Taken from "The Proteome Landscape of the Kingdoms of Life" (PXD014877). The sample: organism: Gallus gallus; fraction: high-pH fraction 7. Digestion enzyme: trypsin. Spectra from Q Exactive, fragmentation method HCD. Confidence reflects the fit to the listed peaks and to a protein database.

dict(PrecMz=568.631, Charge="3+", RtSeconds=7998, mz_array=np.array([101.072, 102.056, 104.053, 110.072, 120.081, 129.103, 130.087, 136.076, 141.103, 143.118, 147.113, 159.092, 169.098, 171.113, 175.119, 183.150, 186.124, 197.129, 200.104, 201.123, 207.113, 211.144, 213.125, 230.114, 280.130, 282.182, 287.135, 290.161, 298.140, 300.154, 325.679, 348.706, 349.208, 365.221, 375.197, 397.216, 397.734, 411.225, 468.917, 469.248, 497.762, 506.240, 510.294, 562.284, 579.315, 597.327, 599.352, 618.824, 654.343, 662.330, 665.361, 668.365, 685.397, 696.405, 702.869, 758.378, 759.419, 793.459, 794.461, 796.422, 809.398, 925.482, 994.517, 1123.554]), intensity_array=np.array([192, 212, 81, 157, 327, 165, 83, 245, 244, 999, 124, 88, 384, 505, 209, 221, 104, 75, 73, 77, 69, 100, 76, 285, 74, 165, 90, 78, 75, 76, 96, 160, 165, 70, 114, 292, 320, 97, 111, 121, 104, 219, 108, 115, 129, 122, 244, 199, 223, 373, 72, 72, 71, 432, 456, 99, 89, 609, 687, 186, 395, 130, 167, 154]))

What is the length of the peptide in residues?
Residues: 15.

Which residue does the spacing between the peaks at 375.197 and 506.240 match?
The observed gap, 131.043, agrees with the residue mass of methionine (M), 131.040.

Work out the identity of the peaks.
y1 +R: 175.119
y3 +AE: 375.197
y4 +M: 506.240
y6 +GV: 662.330
y7 +F: 809.398
y8 +K(cam): 994.517
y8^2+: 497.762
y9 +E: 1123.554
y9^2+: 562.284
y10^2+ +L: 618.824
y11^2+ +A: 654.343
y12^2+ +P: 702.869
y12^3+: 468.917
b2 +GL: 171.113
b3 +E: 300.154
y2-17: 287.135
y13-18^2+: 758.378
a2: 143.118
int PA-28: 141.103
int PA: 169.098
int EPA-18: 280.130
int PAL: 282.182
int EPA: 298.140
int LEPA: 411.225
E immonium: 102.056
M immonium: 104.053
F immonium: 120.081
y12^3+ isotope: 469.248

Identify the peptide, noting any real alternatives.
GLEPALEK(cam)FGVMAER - probable